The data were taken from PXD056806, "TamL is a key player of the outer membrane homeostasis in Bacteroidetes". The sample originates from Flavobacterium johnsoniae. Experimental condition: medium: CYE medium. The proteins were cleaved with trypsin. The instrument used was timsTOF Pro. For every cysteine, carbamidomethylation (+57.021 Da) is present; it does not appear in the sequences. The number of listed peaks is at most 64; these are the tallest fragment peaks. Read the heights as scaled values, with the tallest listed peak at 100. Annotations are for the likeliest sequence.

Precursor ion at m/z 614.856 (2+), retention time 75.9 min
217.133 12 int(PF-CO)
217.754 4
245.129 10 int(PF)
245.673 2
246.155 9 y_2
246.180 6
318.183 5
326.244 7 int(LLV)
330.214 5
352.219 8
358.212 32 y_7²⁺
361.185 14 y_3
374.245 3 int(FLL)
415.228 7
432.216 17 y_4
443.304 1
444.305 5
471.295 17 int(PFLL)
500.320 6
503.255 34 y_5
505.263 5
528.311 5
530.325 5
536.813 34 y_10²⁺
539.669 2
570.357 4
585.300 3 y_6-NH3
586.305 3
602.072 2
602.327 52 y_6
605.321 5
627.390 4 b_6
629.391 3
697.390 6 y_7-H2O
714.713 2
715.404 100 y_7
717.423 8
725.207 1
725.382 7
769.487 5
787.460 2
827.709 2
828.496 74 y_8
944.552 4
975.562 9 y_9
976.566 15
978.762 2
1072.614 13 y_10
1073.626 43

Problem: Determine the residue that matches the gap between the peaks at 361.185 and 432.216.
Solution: The observed gap, 71.031, agrees with the residue mass of alanine (A), 71.037.

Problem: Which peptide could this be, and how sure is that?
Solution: GVPFLLVAADAR (confidence 0.99)

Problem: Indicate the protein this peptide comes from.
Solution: Type IX secretion system protein PorV domain-containing protein (SAMN05444388_101379, A0A1M5GEL9), residues 29 to 40 (other genes whose proteins hold it: 2).